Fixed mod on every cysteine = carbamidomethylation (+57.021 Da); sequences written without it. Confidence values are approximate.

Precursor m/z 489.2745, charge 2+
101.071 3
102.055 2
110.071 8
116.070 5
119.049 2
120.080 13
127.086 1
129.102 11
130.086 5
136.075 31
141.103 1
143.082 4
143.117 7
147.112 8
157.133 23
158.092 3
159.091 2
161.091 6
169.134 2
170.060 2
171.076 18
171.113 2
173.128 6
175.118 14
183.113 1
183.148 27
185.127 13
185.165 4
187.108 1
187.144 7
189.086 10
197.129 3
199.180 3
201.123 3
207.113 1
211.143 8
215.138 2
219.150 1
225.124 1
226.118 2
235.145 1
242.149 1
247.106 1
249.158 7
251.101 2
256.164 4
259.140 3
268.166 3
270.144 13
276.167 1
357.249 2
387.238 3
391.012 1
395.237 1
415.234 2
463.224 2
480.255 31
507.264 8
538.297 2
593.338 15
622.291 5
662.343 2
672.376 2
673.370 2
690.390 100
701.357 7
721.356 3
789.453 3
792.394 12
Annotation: y1 +R 175.118, y2 +T 276.167, y4 +GF 480.255, y5 +I 593.338, y6 +P 690.390, y7 +V 789.453, y7++ 395.237, b2 +ST 189.086, y1-NH3 158.092, y2-NH3 259.140, y4-NH3 463.224, y6-H2O 672.376, y6-NH3 673.370, b2-H2O 171.076, b3-H2O 270.144, a2 161.091, internal IG-CO 143.117, internal VP-CO 169.134, internal IG 171.113, internal TV-CO 173.128, internal TV-H2O 183.113, internal PI-CO 183.148, internal VP 197.129, internal TV 201.123, internal PI 211.143, internal PIG 268.166, internal PIGF 415.234, imm. F 120.080
Proposed sequence: STVPIGFTR
Assignment confidence: 99%
PTMs: none
Molecular formula: C44H72N12O13
Theoretical neutral mass: 976.5342 Da
Precursor error: +0.3 ppm
Precursor neutral mass: 976.534 Da
Order not shown by the fragments: S1-T2, G6-F7

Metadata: Cleavage enzyme: trypsin. Instrument used: Q Exactive. Fragment peaks have been charge-reduced to 1+ wherever their charge could be determined.